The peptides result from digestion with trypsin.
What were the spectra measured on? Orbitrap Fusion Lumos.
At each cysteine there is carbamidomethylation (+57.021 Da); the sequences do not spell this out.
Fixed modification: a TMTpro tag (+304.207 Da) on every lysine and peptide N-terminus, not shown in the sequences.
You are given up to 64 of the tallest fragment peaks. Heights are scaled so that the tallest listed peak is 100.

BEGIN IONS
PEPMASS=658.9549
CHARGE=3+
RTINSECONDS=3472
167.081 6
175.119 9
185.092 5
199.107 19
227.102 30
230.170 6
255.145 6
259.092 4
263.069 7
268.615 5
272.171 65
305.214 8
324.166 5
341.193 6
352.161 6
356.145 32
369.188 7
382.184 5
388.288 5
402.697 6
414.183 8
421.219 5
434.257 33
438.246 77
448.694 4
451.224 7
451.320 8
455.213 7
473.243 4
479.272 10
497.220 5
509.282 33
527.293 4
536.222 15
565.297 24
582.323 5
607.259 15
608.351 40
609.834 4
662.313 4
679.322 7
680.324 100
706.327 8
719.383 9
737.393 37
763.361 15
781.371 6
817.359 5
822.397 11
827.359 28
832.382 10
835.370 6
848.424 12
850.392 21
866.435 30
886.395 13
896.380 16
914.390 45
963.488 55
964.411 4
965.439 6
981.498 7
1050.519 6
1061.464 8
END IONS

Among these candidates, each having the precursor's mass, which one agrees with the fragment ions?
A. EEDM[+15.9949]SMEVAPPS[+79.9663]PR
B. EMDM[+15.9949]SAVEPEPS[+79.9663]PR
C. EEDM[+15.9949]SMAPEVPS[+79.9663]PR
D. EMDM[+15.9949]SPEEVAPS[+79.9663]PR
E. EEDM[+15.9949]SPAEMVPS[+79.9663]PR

D, peptide EMDM[+15.9949]SPEEVAPS[+79.9663]PR.

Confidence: 99%
Matched peaks:
internal-SP-H2O 167.081
y1 175.119
internal-SP 185.092
internal-PE-CO 199.107
internal-PE 227.102
y2-NH3 255.145
internal-EE 259.092
internal-DM[+15.9949] 263.069
y4++ 268.615
y2 272.171
cleaved tag 305.214
y3-H3PO4 341.193
internal-PEE 356.145
b1 434.257
y4-H3PO4 438.246
internal-PEEV 455.213
y5-H3PO4 509.282
y4 536.222
b2 565.297
y5 607.259
y6-H3PO4 608.351
b3-H2O 662.313
b3 680.324
y6 706.327
y7-H3PO4 737.393
b4-CH4SO 763.361
y7-H2O 817.359
b4 827.359
y7 835.370
b5-CH4SO 850.392
y8-H3PO4 866.435
a5 886.395
b5-H2O 896.380
b5 914.390
y9-H3PO4 963.488
y8 964.411
y10-H3PO4 1050.519
y9 1061.464